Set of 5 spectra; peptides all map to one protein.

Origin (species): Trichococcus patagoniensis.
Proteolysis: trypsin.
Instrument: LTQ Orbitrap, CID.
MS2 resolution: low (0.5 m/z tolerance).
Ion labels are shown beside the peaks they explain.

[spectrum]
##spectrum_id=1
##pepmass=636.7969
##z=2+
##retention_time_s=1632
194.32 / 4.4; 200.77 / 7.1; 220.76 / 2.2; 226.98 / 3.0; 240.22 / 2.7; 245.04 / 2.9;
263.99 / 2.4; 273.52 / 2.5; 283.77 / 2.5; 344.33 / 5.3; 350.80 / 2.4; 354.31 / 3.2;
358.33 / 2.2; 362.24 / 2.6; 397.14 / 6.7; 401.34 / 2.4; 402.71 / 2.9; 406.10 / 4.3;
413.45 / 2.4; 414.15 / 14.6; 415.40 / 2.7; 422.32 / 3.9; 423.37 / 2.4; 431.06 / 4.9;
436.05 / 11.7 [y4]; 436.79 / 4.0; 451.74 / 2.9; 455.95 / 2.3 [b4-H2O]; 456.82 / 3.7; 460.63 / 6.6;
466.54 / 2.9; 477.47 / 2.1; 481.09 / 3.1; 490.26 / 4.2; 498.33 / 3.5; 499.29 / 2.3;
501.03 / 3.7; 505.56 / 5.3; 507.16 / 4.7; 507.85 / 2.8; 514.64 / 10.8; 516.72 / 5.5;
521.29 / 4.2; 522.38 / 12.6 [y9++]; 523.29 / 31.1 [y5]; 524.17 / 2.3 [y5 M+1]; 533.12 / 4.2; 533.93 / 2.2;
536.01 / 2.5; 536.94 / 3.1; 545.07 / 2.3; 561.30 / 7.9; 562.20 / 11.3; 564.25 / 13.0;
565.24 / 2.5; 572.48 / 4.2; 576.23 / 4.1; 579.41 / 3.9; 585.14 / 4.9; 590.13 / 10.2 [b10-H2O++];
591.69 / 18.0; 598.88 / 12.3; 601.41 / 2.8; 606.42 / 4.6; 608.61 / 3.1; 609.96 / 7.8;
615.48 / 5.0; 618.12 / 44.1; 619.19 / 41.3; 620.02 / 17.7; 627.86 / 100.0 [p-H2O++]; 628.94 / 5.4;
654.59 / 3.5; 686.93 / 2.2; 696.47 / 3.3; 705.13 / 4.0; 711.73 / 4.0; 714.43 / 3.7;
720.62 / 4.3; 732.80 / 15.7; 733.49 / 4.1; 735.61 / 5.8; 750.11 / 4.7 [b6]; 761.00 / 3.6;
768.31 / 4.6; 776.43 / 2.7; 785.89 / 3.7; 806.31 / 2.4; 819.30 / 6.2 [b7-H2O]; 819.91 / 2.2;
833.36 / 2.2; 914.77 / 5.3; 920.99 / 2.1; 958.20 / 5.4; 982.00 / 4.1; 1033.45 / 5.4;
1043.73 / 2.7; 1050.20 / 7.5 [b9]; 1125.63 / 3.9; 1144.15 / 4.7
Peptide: QTEDYISGRFG (0.99)

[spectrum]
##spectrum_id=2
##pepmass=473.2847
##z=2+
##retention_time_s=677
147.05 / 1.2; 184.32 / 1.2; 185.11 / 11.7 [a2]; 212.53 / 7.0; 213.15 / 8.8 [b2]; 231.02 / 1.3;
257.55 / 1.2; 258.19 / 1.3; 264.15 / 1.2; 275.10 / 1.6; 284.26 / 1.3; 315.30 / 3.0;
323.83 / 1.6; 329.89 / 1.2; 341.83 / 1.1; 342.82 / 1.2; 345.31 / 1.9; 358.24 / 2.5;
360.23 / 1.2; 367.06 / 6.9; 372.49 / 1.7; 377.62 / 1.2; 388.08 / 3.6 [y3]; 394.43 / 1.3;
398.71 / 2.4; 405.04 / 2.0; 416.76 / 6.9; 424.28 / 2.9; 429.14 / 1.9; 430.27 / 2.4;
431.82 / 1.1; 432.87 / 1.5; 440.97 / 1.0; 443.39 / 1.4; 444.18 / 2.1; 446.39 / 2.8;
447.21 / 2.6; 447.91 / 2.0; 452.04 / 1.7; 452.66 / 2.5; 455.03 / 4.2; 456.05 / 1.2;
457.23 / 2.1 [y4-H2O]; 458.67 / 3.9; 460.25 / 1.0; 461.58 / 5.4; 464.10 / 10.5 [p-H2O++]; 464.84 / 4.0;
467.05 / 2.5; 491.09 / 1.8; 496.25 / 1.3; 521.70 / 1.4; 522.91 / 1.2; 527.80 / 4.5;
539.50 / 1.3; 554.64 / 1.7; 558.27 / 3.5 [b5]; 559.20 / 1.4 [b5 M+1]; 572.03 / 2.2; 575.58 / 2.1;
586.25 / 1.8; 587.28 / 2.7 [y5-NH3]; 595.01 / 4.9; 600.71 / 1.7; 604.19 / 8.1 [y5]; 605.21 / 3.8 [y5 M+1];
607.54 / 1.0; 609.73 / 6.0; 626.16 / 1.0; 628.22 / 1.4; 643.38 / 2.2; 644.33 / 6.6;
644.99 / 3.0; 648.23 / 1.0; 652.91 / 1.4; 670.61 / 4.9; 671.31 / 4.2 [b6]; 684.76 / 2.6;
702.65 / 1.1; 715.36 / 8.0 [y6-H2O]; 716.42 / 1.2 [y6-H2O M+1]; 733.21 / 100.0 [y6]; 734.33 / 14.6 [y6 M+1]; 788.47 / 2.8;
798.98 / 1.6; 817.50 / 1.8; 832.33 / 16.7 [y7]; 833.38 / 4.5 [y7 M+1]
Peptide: IVEESLKK (0.99)

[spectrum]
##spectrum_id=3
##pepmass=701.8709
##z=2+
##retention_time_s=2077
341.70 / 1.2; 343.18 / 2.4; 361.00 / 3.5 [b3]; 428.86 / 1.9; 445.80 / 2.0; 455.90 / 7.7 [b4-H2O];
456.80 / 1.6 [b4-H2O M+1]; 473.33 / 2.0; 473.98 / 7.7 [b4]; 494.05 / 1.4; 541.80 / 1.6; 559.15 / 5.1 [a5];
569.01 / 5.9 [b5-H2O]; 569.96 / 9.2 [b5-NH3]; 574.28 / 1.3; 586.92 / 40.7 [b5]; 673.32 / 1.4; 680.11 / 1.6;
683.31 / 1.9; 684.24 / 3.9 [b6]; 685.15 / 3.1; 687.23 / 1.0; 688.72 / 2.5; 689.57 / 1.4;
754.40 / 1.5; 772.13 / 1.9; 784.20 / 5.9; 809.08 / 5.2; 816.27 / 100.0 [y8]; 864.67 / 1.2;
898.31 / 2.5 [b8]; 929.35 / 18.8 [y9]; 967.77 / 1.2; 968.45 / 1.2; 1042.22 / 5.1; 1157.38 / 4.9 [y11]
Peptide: MNDLIPDVTVTGK (0.99)

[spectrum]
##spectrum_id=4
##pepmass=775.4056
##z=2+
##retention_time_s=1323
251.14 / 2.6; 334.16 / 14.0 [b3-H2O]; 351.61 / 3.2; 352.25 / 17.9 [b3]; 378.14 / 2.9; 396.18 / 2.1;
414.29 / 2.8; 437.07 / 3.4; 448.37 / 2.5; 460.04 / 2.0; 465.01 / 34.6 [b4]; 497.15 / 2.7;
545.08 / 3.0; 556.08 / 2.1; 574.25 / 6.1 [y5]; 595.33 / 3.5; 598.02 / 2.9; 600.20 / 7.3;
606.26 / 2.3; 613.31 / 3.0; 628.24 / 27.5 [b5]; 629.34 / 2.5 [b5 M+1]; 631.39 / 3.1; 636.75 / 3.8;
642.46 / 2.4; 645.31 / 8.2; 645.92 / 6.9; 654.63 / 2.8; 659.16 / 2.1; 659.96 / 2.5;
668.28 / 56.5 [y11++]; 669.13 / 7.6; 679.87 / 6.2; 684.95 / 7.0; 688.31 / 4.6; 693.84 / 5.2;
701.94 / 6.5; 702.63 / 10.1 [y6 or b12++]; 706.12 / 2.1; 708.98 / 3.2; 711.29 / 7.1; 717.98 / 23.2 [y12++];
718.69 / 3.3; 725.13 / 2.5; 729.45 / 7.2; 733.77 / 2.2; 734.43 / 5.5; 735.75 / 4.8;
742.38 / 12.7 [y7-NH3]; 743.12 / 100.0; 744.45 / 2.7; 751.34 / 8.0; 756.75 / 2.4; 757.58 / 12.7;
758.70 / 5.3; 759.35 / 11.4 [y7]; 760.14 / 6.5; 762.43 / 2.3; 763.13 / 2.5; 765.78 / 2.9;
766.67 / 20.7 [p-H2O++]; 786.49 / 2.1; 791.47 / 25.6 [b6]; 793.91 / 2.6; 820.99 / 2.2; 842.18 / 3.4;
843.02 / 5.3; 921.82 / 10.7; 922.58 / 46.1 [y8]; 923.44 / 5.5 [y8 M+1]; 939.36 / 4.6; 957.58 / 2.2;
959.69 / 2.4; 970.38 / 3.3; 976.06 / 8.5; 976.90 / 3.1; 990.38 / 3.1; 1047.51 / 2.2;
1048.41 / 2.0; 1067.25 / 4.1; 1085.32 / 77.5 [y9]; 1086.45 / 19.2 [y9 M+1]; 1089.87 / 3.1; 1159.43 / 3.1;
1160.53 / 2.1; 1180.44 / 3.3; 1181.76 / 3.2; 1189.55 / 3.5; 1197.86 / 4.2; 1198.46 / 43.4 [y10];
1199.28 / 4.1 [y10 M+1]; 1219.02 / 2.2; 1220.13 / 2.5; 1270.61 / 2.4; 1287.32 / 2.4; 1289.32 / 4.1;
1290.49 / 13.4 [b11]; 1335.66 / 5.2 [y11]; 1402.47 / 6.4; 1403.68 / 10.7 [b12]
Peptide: DVHLYYGKNEALK (0.99)

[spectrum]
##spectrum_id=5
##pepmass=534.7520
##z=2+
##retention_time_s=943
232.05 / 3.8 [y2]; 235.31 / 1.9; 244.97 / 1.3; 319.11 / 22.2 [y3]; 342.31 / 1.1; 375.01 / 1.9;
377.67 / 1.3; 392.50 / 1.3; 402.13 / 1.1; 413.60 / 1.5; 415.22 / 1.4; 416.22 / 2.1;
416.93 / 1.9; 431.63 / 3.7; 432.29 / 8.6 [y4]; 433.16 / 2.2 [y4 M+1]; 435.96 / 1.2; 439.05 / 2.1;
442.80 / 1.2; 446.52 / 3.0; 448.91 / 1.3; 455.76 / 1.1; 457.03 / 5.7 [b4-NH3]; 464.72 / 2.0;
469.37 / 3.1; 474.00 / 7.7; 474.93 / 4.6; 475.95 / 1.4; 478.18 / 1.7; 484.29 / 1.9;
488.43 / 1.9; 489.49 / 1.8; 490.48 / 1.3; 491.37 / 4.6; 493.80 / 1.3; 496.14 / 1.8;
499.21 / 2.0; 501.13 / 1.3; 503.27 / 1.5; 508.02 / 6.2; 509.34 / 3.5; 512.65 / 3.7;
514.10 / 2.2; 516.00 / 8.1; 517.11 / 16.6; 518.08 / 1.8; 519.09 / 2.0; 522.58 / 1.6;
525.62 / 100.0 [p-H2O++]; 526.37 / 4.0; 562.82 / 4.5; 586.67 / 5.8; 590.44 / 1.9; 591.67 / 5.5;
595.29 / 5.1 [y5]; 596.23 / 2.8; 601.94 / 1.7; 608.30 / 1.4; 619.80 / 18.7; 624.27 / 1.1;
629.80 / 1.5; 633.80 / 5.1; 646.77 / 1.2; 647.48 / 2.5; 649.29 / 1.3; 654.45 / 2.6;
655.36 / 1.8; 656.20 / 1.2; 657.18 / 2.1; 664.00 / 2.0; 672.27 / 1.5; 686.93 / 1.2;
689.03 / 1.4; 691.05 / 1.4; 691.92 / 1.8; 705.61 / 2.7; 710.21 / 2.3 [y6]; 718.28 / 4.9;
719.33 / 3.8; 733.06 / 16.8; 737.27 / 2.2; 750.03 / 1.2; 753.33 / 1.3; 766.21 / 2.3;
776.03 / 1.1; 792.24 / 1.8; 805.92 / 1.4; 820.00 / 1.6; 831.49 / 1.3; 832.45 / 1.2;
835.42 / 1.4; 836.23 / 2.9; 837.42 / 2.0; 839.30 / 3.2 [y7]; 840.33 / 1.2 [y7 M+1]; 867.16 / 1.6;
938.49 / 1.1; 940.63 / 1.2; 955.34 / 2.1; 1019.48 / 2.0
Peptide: QTEDYISGR (0.99)

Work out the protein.
Phosphate ABC transporter ATP-binding protein (PhoT family) (C8U37_106144, A0A2T5IMF9).

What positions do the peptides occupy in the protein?
DVHLYYGKNEALK (12-24), MNDLIPDVTVTGK (56-68), IVEESLKK (126-133), QTEDYISGR (244-252), QTEDYISGRFG (244-254).

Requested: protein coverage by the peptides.
Residues covered: 45; residues in the protein: 254; coverage: 18%.